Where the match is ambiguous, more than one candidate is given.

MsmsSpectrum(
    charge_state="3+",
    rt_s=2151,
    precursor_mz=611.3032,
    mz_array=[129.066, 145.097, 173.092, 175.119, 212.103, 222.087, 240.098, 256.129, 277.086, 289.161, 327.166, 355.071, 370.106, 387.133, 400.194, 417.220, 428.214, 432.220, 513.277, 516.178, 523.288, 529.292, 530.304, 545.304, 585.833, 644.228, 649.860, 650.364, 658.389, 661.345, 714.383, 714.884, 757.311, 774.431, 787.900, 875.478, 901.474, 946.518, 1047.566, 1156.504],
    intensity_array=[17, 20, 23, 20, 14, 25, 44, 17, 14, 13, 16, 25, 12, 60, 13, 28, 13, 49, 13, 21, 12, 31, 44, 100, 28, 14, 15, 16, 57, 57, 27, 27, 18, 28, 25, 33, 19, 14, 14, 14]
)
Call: EQM[+15.9949]EQLRNELLQER
How sure: 99%
Not ruled out: none found
Mods: oxidation on M3
Calculated mass: 1830.8894 Da
Error: -0.9 ppm
Bonds covered: 10 of 13
From protein: Cingulin-like protein 1 (CGNL1, Q0VF96)
Order taken from the database: E1-Q2, N8-E9, Q12-E13
Annotation:
175.119 → y1
432.220 → y3
545.304 → y4
658.389 → y5
901.474 → y7
529.292 → y8^2
585.833 → y9^2
649.860 → y10^2
714.383 → y11^2
787.900 → y12^2
240.098 → b2-H2O
387.133 → b3-H2O
516.178 → b4-H2O
644.228 → b5-H2O
1156.504 → b9-H2O
277.086 → internal M[+15.9949]E
400.194 → internal RNE
513.277 → internal LRNE
650.364 → y10^2 iso1
714.884 → y11^2 iso1
Further peaks fit a co-eluting peptide: TATATLMLQNR/2 at m/z 610.33, with b2 173.092, y2 289.161, y3 417.220, y4 530.304, y5 661.345, y6 774.431, y7 875.478, y8 946.518, y9 1047.566

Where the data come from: The sample comes from Homo sapiens. Digestion protease: trypsin. Fragmentation was done with HCD.